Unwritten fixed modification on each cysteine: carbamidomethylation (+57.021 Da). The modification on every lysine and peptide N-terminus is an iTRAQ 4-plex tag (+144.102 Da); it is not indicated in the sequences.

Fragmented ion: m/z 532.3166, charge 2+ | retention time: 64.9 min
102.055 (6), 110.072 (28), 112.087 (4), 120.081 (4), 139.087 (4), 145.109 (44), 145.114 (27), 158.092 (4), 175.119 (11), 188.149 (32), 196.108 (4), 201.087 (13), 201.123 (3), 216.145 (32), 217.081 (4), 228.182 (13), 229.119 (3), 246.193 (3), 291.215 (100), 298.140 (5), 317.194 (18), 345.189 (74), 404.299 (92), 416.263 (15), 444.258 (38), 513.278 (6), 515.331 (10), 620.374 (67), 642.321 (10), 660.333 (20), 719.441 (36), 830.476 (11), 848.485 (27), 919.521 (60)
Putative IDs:
- AEVSELK (confidence 99%)
PTMs: only the fixed ones
Molecular formula: C41[13C]6H82N10[15N]2O15
Matched intensity: 78%
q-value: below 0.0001
Observed mass: 1062.619 Da
Order taken from the database: S4-E5
Identified fragments:
291.22,y1
404.30,y2
620.37,y4
719.44,y5
848.49,y6
216.15,b1
345.19,b2
444.26,b3
660.33,b5
515.33,y3-H2O
830.48,y6-H2O
513.28,b4-H2O
642.32,b5-H2O
188.15,a1
317.19,a2
416.26,a3
201.12,int(EV-CO)
217.08,int(SE)
229.12,int(EV)
102.06,E immonium
145.11,intact tag

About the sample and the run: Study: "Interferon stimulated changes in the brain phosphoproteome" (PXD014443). Sample species: Mus musculus. Experimental condition: material: primary astrocytes; extract: singly phosphorylated peptides; fraction: 2. The sample was digested using trypsin. The peptides were measured on Q Exactive.